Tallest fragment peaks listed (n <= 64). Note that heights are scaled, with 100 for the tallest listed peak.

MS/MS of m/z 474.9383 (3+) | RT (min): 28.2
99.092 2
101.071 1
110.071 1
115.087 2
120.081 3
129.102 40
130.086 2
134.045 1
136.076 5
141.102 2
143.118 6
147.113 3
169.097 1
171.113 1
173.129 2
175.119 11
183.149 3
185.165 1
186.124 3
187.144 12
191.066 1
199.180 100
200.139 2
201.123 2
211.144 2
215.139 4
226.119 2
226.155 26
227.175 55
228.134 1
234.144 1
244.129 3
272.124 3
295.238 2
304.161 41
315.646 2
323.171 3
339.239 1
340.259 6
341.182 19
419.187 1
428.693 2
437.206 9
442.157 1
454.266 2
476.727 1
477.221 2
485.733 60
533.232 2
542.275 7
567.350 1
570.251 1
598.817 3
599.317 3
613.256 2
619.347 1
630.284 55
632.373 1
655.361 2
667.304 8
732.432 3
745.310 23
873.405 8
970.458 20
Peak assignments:
m/z 175.119: y1 +R
m/z 304.161: y2 +E
m/z 419.187: y3 +D
m/z 533.232: y4 +N
m/z 630.284: y5 +P
m/z 315.646: y5 2+
m/z 745.310: y6 +D
m/z 873.405: y7 +K
m/z 437.206: y7 2+
m/z 970.458: y8 +P
m/z 485.733: y8 2+
m/z 542.275: y9 2+ +L
m/z 598.817: y10 2+ +L
m/z 655.361: y11 2+ +L
m/z 227.175: b2 +IL
m/z 340.259: b3 +L
m/z 613.256: y5-NH3
m/z 428.693: y7-NH3 2+
m/z 476.727: y8-H2O 2+
m/z 477.221: y8-NH3 2+
m/z 199.180: a2
m/z 183.149: int(LP-CO)
m/z 211.144: int(LP)
m/z 226.155: int(PK)
m/z 244.129: int(KD)
m/z 339.239: int(LPK)
m/z 341.182: int(PKD)
m/z 442.157: int(DPND)
m/z 454.266: int(LPKD)
m/z 667.304: int(PKDPND)
m/z 599.317: y10 2+ M+1
Possible identities: {"ILLLPKDPNDER": "confident"}
Molecular formula: C63H107N17O20
Monoisotopic mass: 1421.7878 Da
Error: +3.7 ppm
Matched intensity: 80%
Bonds covered: 11 of 11
Protein's organism: Acetivibrio thermocellus

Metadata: Sample conditions: organism: SEM1b microbial consortium (Ruminiclostridium thermocellum, Coprothermobacter proteolyticus, Methanothermobacter thermautotrophicus and others); material: cells from culture; medium: spruce cellulose medium; time: 23 h. Digest: trypsin. For these measurements the instrument was Q Exactive and fragmentation was done by HCD.